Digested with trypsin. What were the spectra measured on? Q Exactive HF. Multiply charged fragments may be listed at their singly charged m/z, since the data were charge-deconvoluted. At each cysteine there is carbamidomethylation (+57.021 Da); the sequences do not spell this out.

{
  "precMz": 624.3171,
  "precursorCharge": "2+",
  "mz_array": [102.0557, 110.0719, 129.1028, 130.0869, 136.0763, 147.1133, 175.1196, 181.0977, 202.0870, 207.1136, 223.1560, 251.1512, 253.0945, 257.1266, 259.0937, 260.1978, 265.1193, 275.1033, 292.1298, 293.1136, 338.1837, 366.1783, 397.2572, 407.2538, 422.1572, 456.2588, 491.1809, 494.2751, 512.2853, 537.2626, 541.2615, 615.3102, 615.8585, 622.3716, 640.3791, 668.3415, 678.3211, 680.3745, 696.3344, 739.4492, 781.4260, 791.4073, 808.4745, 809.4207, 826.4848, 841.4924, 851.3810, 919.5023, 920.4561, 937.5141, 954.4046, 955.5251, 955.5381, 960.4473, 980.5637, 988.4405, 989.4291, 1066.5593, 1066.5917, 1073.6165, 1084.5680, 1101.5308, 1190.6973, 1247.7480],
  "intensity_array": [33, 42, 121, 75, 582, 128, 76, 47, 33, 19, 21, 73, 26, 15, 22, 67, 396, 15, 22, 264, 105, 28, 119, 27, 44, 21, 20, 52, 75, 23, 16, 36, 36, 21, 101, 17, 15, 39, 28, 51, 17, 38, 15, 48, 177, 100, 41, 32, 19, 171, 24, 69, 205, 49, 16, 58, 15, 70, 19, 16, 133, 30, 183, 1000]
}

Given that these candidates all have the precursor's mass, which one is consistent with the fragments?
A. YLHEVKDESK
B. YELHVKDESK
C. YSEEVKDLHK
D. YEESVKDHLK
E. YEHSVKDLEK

Answer D: YEESVKDHLK. Matched b and y ions stand at 3 for A, 5 for B, 8 for C, 14 for D and 5 for E.

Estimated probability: 0.99
Identified fragments:
136.0763	imm(Y)
265.1193	a2
293.1136	b2
826.4848	y7
937.5141	y8-H2O
1084.5680	y9
147.1133	y1
129.1028	y1-H2O
397.2572	y3
640.3791	y5
130.0869	y1-NH3
512.2853	y4
251.1512	int(HL)
1066.5593	y9-H2O
955.5251	y8
260.1978	y2
988.4405	b8
494.2751	y4-H2O
739.4492	y6
960.4473	a8
422.1572	b3
110.0719	imm(H)
851.3810	b7
615.3102	precursor-H2O++
102.0557	imm(E)
1101.5308	b9
366.1783	int(DHL)
253.0945	int(DH)
259.0937	int(EE)
223.1560	int(HL-CO)
622.3716	y5-H2O
491.1809	b4-H2O
808.4745	y7-H2O
275.1033	b2-H2O